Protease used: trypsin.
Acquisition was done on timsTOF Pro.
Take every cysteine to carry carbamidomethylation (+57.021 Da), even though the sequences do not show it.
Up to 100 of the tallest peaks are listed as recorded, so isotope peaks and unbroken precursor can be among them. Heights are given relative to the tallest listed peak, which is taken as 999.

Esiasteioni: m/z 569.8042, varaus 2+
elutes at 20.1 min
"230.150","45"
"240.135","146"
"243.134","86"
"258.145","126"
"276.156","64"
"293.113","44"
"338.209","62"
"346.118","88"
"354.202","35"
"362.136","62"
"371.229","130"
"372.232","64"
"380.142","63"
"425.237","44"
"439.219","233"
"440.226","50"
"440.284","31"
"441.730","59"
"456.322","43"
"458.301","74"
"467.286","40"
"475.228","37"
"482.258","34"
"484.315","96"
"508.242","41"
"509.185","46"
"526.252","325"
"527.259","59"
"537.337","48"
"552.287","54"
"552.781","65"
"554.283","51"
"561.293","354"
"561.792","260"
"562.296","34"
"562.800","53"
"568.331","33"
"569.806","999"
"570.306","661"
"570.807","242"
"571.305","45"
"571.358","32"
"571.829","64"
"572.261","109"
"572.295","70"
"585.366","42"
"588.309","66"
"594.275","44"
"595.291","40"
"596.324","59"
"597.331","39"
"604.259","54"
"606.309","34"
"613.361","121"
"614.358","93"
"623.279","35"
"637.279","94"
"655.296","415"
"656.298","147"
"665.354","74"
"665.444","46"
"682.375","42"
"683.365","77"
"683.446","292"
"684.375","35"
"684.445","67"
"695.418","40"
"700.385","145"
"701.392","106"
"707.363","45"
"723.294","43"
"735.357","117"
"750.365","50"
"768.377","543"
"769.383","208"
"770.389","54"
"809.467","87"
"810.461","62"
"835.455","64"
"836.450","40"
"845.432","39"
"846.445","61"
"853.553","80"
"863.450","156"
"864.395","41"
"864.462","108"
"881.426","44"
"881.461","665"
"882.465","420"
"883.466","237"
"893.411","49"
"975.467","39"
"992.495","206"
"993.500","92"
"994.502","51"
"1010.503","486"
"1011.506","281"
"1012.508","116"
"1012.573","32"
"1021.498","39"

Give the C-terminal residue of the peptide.
K = lysine.

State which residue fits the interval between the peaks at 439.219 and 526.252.
The gap comes to 87.033. The residue that fits is serine (S), residue mass 87.032.

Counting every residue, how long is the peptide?
Residue count: 9.

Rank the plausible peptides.
KELLESYEK
Assignment confidence: confident, 99%
Also possible: -

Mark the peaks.
569.806 (precursor^2); 881.461 (y7); 570.306 (precursor^2+i); 768.377 (y6); 1010.503 (y8); 882.465 (y7+i); 655.296 (y5); 561.293 (precursor-17^2); 526.252 (y4); 1011.506 (y8+i); 561.792 (precursor-17^2+i); 570.807 (precursor^2+2i); 883.466 (y7+2i); 439.219 (y3); 769.383 (y6+i); 992.495 (b8); 863.450 (b7); 656.298 (y5+i); 240.135 (b2-18); 700.385 (b6); 371.229 (b3); 258.145 (b2); 613.361 (b5); 1012.508 (y8+2i); 701.392 (b6+i); 484.315 (b4); 637.279 (y5-18); 993.500 (b8+i); 243.134 (EL internal); 683.365 (b6-17); 276.156 (y2); 372.232 (b3+i); 835.455 (a7); 596.324 (b5-17); 527.259 (y4+i); 770.389 (y6+2i); 994.502 (b8+2i); 440.226 (y3+i); 750.365 (y6-18); 509.185 (ESYE internal); 571.305 (precursor^2+3i); 230.150 (a2); 293.113 (YE internal); 456.322 (a4); 585.366 (a5); 682.375 (b6-18); 508.242 (y4-18); 467.286 (b4-17); 975.467 (b8-17); 845.432 (b7-18); 597.331 (b5-17+i); 354.202 (b3-17); 684.375 (b6-17+i); 562.296 (precursor-17^2+2i)

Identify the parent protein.
K Homology domain-containing protein (XAT740_LOCUS43156, A0A815X9C5, Adineta ricciae), residues 921 to 929; number of other genes with the same peptide: 8.

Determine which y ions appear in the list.
y2, y3, y4, y5, y6, y7 and y8.

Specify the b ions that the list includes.
b2, b3, b4, b5, b6, b7 and b8.

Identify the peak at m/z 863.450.
The m/z 863.450 peak is b7, meaning the first 7 residues (KELLESY), charge 1+.